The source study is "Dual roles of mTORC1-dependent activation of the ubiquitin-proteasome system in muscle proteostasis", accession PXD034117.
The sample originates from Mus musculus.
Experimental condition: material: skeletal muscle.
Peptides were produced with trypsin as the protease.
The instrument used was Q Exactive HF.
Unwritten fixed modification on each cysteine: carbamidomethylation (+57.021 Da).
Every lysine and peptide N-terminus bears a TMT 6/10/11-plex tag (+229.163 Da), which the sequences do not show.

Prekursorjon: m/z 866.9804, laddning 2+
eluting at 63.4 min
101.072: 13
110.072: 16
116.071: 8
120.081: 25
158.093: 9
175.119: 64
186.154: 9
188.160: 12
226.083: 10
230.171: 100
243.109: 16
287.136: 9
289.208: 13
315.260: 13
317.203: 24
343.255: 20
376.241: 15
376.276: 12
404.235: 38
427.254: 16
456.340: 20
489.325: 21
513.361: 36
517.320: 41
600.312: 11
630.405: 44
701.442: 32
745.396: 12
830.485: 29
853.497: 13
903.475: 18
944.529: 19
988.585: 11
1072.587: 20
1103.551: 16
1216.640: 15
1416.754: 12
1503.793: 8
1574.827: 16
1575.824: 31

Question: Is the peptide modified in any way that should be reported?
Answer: No, none.

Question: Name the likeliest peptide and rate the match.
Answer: SSLLAENQILMER (prob. 99%)

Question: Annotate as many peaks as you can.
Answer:
- immonium Q, 101.072
- y1-NH3, 158.093
- y1, 175.119
- tag ion, 230.171
- internal NQ, 243.109
- y2-NH3, 287.136
- a1, 289.208
- b1, 317.203
- a2, 376.241
- b2, 404.235
- internal LLAE, 427.254
- a3, 489.325
- b3, 517.320
- y10-NH3(2+), 600.312
- b4, 630.405
- b5, 701.442
- b6, 830.485
- y7, 903.475
- b7, 944.529
- b8, 1072.587
- y9, 1103.551
- y10, 1216.640
- y12, 1416.754

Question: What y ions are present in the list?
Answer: y1, y7, y9, y10 and y12.

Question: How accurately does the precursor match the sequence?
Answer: The theoretical m/z is 866.9769, which gives an error of +4.1 ppm.